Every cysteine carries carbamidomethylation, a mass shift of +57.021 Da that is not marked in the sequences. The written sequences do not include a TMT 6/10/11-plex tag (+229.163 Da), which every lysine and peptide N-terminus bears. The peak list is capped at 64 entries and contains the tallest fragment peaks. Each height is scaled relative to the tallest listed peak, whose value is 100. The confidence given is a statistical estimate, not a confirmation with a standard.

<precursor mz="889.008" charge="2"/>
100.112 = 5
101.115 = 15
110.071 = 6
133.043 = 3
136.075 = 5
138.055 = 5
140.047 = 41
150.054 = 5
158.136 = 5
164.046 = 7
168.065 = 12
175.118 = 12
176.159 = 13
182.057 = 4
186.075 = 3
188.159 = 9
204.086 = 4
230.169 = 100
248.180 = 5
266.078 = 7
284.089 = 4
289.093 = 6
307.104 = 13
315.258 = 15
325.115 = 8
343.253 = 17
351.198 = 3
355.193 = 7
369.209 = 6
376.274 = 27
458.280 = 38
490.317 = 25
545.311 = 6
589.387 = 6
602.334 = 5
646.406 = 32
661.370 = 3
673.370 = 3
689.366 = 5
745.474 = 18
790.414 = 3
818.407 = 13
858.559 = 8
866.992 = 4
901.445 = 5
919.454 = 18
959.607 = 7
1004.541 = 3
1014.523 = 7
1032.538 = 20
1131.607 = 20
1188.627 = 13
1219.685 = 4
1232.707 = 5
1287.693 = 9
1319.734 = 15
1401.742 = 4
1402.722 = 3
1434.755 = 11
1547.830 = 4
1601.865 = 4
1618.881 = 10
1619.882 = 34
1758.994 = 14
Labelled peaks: intact tag 230.169, a1 315.258, b1 343.253, y1 376.274, b2 458.280, y2 490.317, b3 545.311, y3 589.387, b4 602.334, y4 646.406, a5 661.370, b5 689.366, y5 745.474, a6 790.414, b6 818.407, y6 858.559, b7-18 901.445, b7 919.454, y7 959.607, a8 1004.541, b8-18 1014.523, b8 1032.538, b9 1131.607, b10 1188.627, y10 1232.707, b11 1287.693, y11 1319.734, b12 1401.742, y12 1434.755
Best match: IDSGSETIVGVNK
Confidence: very strong, 99%
Also possible: none close
PTMs: only the fixed ones
Molecular formula: C71[13C]8H135N17[15N]2O26
Cleavages seen: 12 of 12
Protein match: methylmalonyl-CoA mutase (NEMVEDRAFT_v1g238314, A7RHJ6)
Location: 526-538
Precursor neutral mass: 1776.001 Da

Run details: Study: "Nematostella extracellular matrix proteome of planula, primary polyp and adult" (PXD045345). Sample origin: Nematostella vectensis. Recorded for this sample: material: decellularized mesoglea (extracellular matrix). Cleavage enzyme: trypsin. Acquisition was done on Q Exactive.